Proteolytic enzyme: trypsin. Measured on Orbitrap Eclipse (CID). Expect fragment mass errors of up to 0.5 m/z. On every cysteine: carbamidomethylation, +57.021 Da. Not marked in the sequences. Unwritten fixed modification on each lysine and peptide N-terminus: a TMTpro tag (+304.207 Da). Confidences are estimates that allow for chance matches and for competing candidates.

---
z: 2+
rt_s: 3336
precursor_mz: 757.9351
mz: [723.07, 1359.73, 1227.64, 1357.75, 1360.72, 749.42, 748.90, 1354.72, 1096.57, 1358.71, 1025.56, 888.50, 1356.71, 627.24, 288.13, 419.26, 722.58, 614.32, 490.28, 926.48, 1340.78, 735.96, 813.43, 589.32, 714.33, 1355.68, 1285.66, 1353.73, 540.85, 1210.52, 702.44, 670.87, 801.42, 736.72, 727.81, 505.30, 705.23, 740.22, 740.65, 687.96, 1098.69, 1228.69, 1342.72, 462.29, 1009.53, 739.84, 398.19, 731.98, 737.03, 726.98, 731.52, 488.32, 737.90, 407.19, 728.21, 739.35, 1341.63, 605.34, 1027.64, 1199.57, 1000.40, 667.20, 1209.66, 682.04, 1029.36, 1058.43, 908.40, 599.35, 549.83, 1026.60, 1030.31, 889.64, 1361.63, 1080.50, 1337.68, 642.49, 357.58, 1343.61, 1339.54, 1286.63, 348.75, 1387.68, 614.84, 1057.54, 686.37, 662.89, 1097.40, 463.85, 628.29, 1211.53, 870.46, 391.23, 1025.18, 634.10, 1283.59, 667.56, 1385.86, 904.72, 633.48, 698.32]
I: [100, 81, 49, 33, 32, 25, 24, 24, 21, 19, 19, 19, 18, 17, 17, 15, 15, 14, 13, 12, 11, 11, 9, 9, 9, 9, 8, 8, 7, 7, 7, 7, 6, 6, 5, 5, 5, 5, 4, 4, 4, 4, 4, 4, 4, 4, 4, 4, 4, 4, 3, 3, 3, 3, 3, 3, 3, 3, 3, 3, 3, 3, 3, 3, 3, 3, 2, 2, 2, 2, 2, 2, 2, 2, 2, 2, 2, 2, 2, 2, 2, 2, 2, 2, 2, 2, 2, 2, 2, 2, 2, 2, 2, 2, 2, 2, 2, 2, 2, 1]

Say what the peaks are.
288.13: y2 | 391.23: a1 | 419.26: b1 | 462.29: a2 | 488.32: y4 | 490.28: b2 | 589.32: y5 | 599.35: a3 | 614.32: b9++ | 627.24: b3 | 628.29: b3 isotope | 702.44: y6 | 714.33: b4 | 748.90: p-H2O++ | 801.42: y7 | 813.43: b5 | 870.46: y8-H2O | 888.50: y8 | 889.64: y8 isotope | 908.40: b6-H2O | 926.48: b6 | 1009.53: b7-H2O | 1025.56: y9 | 1026.60: y9 isotope | 1027.64: b7 | 1080.50: b8-H2O | 1096.57: y10 | 1097.40: y10 isotope | 1098.69: b8 | 1209.66: b9-H2O | 1210.52: b9-NH3 | 1211.53: b9-NH3 isotope | 1227.64: b9 | 1228.69: b9 isotope | 1340.78: b10 | 1341.63: b10 isotope

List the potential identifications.
1. NAHSVLTAELR [near certain]

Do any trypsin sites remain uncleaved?
No.

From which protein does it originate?
Dienelactone hydrolase family protein (KY5_6359, A0A291QIM3), residues 234 to 244.

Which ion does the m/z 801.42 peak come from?
The identity of the m/z 801.42 peak is y7: the last 7 residues (VLTAELR), charge 1+.

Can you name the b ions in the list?
b1, b2, b3, b4, b5, b6, b7, b8, b9 and b10.